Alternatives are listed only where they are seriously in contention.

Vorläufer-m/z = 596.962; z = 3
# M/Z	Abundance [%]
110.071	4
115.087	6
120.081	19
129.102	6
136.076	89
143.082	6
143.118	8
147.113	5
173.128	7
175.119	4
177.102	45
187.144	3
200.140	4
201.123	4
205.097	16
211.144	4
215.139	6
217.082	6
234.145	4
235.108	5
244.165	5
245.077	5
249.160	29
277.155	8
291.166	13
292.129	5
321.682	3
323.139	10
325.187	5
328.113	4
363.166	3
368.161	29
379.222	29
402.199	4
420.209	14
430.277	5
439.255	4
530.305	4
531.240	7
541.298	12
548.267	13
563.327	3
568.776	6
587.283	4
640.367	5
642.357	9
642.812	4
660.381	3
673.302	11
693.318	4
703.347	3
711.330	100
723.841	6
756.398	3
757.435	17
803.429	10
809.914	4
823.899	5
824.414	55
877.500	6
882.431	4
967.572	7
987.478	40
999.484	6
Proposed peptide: AASIYFHDQNPDAALR - 90%
PTMs: none
Theoretical neutral mass: 1787.8591 Da
Protein: Coatomer subunit epsilon (Cope, O89079)
Location: 123-138
Protein's organism: Mus musculus
Measured neutral mass: 1787.864 Da
Specificity: one end was not made by the enzyme
Peak identities:
| m/z | ion |
|---|---|
| 136.076 | imm Y |
| 120.081 | imm F |
| 642.357 | y(6) |
| 568.776 | y(10)²⁺ |
| 999.484 | y(9) |
| 115.087 | a(2) |
| 143.082 | b(2) |
| 723.841 | y(12)²⁺ |
| 430.277 | y(4) |
| 823.899 | y(14)²⁺ |
| 325.187 | b(4)-H2O |
| 175.119 | y(1) |
| 110.071 | imm H |
| 321.682 | y(6)²⁺ |
| 756.398 | y(7) |

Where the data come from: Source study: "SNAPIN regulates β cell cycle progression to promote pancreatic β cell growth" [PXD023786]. Species sampled: Mus musculus. Sample details: strain: Min6; material: pancreatic beta cell line cells; treatment: anti-Flag pull-down; extract: Flag immunoprecipitation eluate. The proteins underwent trypsin digestion. Spectra were recorded on Orbitrap Fusion Lumos using HCD fragmentation.